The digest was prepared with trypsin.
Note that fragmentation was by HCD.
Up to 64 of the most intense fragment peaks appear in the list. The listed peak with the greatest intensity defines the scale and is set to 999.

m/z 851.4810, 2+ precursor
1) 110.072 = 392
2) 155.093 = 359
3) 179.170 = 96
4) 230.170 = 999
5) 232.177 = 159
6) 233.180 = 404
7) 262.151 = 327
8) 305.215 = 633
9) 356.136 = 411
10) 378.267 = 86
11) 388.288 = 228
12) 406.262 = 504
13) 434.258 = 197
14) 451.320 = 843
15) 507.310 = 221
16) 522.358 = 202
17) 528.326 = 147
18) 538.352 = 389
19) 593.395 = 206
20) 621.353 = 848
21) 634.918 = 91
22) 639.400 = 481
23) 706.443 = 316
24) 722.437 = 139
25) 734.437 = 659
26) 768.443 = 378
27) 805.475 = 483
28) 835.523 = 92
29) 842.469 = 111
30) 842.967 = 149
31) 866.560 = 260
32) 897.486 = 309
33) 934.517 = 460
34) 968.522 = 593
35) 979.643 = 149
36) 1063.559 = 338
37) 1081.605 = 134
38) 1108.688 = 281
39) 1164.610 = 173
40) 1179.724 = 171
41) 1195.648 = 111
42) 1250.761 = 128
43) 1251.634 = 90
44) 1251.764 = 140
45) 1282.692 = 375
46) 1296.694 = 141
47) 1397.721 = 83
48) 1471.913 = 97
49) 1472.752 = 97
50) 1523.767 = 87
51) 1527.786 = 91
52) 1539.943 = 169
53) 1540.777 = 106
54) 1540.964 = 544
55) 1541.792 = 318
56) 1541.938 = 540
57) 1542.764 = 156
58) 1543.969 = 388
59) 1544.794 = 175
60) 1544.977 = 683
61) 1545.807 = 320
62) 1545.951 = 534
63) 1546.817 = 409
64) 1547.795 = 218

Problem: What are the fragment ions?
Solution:
y1: 451.320
y2: 538.352
y3: 639.400
y4: 768.443
y5: 897.486
y6: 968.522
y7: 1081.605
y8: 1195.648
y9: 1296.694
b1: 406.262
b2: 507.310
b3: 621.353
b4: 734.437
b5: 805.475
b6: 934.517
b7: 1063.559
b8: 1164.610
b9: 1251.634
a1: 378.267
a4: 706.443
precursor-H2O 2+: 842.469
precursor-NH3 2+: 842.967
intact tag: 305.215

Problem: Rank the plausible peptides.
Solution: (tmtpro)-TTNIAEETSK(tmtpro) (confidence 99%)
Further peaks fit a co-eluting peptide: (tmtpro)-EK(tmtpro)LEAAK(tmtpro), 2+, precursor 851.04. Ions: y2 522.358, y3 593.395, y4 722.437, y5 835.523, b2 866.560, b3 979.643, b4 1108.688, b5 1179.724, b6 1250.761